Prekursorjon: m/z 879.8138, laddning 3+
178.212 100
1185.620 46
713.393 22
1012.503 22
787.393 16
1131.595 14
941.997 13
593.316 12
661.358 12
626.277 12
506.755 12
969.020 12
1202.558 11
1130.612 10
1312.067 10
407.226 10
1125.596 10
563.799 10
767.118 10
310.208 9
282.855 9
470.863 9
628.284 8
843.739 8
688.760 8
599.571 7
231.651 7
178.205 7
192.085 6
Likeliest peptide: DPLKFDAPQLLTLPDIFPNGLANK
ID confidence: about even
Neutral mass: 2636.420 Da
Fragment ions:
- y7, 713.393
- y11, 1185.620
- y11^2, 593.316
- b7, 787.393
- b9, 1012.503
- b9^2, 506.755
- b10, 1125.596
- b12-18^2, 661.358

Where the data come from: Species: Mycolicibacterium smegmatis. Conditions of this sample: material: cells; genotype: ApeB-FLAG; treatment: anhydrotetracycline induction; dose: 10 ng/mL anhydrotetracycline; time: stationary phase (24 h); medium: Middlebrook 7H9 with 0.2% glycerol and 0.05% Tween 80; extract: anti-FLAG immunoprecipitation eluate. The enzyme used for digestion was trypsin. Acquisition details: instrument Orbitrap Fusion Lumos, fragmentation HCD.